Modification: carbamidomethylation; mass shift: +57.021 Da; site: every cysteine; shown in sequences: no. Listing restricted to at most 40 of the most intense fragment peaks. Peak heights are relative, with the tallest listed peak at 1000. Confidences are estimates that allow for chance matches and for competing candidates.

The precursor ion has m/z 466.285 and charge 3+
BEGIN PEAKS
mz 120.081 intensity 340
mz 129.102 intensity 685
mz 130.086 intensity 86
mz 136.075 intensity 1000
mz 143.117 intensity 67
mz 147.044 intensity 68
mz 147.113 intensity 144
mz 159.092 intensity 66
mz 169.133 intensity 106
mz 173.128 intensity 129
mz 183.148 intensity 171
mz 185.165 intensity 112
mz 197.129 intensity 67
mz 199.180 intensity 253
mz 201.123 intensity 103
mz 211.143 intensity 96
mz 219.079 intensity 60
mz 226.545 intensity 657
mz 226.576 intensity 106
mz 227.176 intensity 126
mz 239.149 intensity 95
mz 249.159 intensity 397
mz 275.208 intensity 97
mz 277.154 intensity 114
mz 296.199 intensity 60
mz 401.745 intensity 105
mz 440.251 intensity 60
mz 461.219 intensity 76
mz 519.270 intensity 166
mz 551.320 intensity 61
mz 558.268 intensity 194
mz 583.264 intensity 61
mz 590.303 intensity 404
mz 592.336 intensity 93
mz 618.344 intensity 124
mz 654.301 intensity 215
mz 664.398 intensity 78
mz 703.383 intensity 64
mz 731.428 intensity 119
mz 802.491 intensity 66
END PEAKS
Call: PVVSGILLVDKEK
Estimated confidence: 90%
Close rivals: none close
Modifications: none; Intensity explained: 24%; Bond coverage: 7 of 12; Protein match: tRNA pseudouridine synthase B (truB, H9UCV1); Protein positions: 2-14; Species: Fervidobacterium pennivorans; Order not fixed by the main ion series: P1-V2, S4-G5, D10-E12
Peak labels: 129.102 is y1-H2O, 519.270 is y4, 147.113 is y1, 618.344 is y5, 731.428 is y6, 169.133 is a2, 130.086 is y1-NH3, 197.129 is b2, 551.320 is y10^2, 296.199 is b3, 440.251 is b5

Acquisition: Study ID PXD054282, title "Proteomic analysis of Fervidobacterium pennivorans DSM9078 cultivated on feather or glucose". The biological source of the sample is Fervidobacterium pennivorans DSM 9078. Experimental condition: strain: DSM 9078; genome: CP003260. Proteins were cut into peptides with trypsin. The instrument in this experiment was Orbitrap Exploris 480.